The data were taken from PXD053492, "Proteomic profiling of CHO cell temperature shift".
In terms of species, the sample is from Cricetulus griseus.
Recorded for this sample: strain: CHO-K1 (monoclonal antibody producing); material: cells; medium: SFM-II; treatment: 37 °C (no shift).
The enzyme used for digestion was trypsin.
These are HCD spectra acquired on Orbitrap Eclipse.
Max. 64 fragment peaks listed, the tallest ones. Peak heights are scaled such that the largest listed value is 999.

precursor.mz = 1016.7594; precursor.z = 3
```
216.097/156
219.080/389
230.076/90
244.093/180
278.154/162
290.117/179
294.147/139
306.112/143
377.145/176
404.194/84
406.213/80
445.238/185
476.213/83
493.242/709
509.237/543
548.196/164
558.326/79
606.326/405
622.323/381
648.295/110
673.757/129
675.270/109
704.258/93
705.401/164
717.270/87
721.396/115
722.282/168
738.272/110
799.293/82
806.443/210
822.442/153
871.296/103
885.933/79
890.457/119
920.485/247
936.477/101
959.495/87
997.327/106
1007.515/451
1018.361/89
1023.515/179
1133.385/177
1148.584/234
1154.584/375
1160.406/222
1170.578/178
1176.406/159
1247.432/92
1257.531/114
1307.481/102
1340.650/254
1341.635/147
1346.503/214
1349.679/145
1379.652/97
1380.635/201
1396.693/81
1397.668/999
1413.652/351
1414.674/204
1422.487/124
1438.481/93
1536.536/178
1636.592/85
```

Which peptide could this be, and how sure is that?
1) M[+15.9949]ASPDGYDC[+57.0215]YFDNVGGEFSNTVISQMK (0.99)

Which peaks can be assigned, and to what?
1397.668 (y13), 493.242 (y4), 1007.515 (y9), 606.326 (y5), 219.080 (b2), 1154.584 (y10), 1340.650 (y12), 920.485 (y8), 806.443 (y7), 1380.635 (y13-NH3), 244.093 (int GGE), 377.145 (int FDN), 548.196 (int PDGYD), 705.401 (y6), 278.154 (y2), 1176.406 (b10), 216.097 (int NT), 306.112 (b3), 1257.531 (y22-NH3²⁺), 738.272 (b7), 1379.652 (y13-H2O), 1438.481 (b12), 230.076 (int DN), 476.213 (y4-NH3), 406.213 (y3)

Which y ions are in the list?
y2, y3, y4, y5, y6, y7, y8, y9, y10, y12 and y13.

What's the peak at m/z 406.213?
The peak at m/z 406.213 is y3: the last 3 residues (QMK), charge 1+.